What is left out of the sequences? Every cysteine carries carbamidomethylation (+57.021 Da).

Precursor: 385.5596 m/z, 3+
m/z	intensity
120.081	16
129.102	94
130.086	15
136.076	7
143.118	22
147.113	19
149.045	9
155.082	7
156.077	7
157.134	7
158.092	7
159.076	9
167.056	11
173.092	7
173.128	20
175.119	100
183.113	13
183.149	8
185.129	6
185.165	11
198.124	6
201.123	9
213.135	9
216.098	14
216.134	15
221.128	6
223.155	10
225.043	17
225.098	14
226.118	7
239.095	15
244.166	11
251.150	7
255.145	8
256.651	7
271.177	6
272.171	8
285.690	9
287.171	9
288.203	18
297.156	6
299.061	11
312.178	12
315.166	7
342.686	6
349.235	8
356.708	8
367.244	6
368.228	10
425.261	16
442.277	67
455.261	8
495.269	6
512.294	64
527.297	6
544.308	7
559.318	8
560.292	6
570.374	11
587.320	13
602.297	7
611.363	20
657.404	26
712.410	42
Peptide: KSGGLTVSHLR 50%; alternatively KSGGITVSHLR 50%
The I/L forms fit the peaks equally well.
Measured neutral mass: 1153.657 Da
Peak assignments (best match): y1-17 (158.09), y1 (175.12), b2-18 (198.12), y3(2+) (213.14), b2 (216.13), b3-18 (255.15), y4(2+) (256.65), y2-17 (271.18), y2 (288.20), int. SGGL (315.17), y6(2+) (356.71), y3 (425.26), y4-17 (495.27), y4 (512.29), b6 (544.31), y5 (611.36), y6 (712.41)

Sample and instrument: The sample: organism: human gut microbiota; material: fecal microbes (stool). Proteolysis: trypsin. MS2 spectra: HCD, acquired on Orbitrap Fusion.